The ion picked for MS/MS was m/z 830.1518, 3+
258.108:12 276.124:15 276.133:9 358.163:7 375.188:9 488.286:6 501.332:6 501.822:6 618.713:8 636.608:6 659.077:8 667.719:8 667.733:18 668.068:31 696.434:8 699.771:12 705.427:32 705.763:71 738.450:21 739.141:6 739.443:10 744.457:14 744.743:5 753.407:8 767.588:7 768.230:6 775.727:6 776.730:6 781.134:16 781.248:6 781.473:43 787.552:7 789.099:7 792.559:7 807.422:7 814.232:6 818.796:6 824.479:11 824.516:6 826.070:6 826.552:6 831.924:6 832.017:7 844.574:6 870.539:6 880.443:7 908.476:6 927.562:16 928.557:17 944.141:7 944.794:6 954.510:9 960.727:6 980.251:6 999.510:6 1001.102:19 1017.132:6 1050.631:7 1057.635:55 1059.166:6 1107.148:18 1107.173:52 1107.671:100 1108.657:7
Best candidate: GRSIKKAFLSPRTALINFLVQE, probability 0.60
Neutral mass: 2487.434 Da
Matched peaks: 276.124 y2, 375.188 y3, 870.539 b16++, 927.562 b17++, 1001.102 b18++, 1057.635 b19++, 1107.173 b20++, 258.108 y2-H2O, 358.163 y3-NH3, 824.479 p-NH3+++, 488.286 internal LINF, 1107.671 b20++ isotope

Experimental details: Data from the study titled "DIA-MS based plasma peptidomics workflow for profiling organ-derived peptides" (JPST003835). Source species: Mus musculus. The sample: material: liver; extract: endogenous peptide extract. The peptides went into the measurement without being digested by a protease. Acquisition instrument: timsTOF HT.